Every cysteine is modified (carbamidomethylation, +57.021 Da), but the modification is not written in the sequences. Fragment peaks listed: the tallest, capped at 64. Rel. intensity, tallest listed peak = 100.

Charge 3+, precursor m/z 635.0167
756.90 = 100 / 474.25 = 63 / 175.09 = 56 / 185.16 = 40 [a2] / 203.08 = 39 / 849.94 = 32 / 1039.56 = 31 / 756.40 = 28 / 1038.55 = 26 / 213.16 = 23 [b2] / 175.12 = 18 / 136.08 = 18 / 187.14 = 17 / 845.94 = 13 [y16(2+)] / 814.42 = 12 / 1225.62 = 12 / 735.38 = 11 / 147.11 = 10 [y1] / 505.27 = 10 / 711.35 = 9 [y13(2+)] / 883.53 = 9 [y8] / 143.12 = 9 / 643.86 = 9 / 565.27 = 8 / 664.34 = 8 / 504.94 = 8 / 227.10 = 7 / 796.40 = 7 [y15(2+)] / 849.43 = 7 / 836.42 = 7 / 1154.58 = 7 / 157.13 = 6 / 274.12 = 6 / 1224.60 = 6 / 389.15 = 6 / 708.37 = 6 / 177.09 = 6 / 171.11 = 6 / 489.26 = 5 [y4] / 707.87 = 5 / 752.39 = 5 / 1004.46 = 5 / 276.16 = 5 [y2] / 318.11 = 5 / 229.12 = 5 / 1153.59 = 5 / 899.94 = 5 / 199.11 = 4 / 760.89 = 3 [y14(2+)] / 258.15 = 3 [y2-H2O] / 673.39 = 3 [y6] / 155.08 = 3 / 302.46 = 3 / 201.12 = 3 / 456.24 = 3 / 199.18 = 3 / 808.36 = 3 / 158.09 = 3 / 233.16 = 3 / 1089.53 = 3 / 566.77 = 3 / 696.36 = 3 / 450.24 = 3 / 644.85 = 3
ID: LVVAVDGHNDPLALNVEK (99%)
Monoisotopic mass: 1902.0211 Da; Precursor error: +3.8 ppm; Intensity explained: 17%; Cleavages seen: 9 of 17; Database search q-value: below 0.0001; Source protein: Division abnormally delayed protein (A0A7M7GC76); Residues: 344-361; Protein's organism: Nasonia vitripennis; Precursor neutral mass: 1902.028 Da

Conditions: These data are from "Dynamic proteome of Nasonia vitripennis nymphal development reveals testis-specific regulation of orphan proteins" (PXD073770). organism=Nasonia vitripennis. enzyme=trypsin. Spectrometer: Q Exactive HF.